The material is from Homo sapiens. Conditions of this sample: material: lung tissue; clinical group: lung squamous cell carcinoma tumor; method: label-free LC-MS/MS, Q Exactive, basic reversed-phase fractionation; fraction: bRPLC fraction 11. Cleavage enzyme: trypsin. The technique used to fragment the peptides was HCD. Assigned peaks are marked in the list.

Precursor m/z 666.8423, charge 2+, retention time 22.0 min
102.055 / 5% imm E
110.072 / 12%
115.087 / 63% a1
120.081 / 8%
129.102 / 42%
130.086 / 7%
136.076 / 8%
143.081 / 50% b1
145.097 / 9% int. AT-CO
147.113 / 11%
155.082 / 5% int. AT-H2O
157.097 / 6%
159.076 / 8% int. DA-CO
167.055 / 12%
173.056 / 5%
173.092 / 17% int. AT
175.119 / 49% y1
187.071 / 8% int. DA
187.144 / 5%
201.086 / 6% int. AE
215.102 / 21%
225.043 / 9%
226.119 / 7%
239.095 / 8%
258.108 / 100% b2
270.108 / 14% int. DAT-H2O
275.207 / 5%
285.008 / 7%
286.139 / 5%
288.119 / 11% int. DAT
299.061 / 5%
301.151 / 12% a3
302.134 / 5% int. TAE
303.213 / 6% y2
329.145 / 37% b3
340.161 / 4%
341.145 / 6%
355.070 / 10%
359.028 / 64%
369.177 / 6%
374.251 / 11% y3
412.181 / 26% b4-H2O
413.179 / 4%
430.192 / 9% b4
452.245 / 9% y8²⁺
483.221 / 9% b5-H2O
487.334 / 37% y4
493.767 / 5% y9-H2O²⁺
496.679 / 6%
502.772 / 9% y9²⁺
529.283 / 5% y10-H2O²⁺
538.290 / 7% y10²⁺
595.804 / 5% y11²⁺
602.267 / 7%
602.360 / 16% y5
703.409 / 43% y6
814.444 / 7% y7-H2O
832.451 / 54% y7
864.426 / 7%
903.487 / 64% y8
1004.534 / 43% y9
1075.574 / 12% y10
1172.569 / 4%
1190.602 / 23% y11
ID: [+43.0058]-VDATAETDLAKR
Certainty: very high, 99%
Modified residues: carbamylation on the N-terminus | Protein: Protein disulfide-isomerase A4 (PDIA4, P13667) | Location: 235-246 | Taxon: Homo sapiens | Order not fixed by the main ion series: none